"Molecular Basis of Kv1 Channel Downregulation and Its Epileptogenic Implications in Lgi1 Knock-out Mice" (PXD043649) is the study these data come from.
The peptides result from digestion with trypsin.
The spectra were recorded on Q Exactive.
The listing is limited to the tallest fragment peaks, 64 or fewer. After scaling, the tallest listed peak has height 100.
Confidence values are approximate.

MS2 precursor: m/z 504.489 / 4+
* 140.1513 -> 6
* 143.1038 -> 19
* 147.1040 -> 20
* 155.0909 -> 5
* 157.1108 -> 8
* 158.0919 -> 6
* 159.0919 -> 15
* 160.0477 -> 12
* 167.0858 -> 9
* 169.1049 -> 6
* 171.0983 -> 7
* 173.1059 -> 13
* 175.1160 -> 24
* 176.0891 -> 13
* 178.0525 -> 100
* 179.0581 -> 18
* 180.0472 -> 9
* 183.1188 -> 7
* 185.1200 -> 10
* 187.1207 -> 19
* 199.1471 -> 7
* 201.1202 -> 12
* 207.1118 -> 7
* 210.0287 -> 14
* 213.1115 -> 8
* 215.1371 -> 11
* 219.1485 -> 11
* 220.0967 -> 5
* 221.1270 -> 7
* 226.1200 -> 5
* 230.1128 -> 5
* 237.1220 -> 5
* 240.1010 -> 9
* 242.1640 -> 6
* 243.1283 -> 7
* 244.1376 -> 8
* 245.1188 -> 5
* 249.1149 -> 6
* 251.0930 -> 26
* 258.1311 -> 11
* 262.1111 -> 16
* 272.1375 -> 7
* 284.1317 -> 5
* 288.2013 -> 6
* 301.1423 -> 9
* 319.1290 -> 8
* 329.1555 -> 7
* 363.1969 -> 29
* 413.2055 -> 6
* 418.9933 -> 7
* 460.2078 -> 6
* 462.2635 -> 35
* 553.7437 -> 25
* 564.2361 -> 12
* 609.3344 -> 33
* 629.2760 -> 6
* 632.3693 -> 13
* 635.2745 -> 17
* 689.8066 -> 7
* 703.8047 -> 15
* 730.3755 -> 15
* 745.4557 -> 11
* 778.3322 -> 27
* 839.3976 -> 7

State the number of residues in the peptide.
Residues: 16.

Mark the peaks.
158.09 (y1-NH3), 175.12 (y1), 244.14 (a2), 329.16 (internal DGR), 363.20 (y3), 413.21 (y10(3+)), 462.26 (y4), 553.74 (b9(2+)), 564.24 (b4), 609.33 (y5), 635.27 (b10(2+)), 703.80 (b11(2+)), 778.33 (b6)

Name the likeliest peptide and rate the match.
RDYEVDGRDYHFVTSR (high, 99%)

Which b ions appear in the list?
b4, b6, b9, b10 and b11.

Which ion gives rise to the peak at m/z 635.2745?
m/z 635.2745 is assigned as b10(2+), that is, the first 10 residues (RDYEVDGRDY), charge 2+.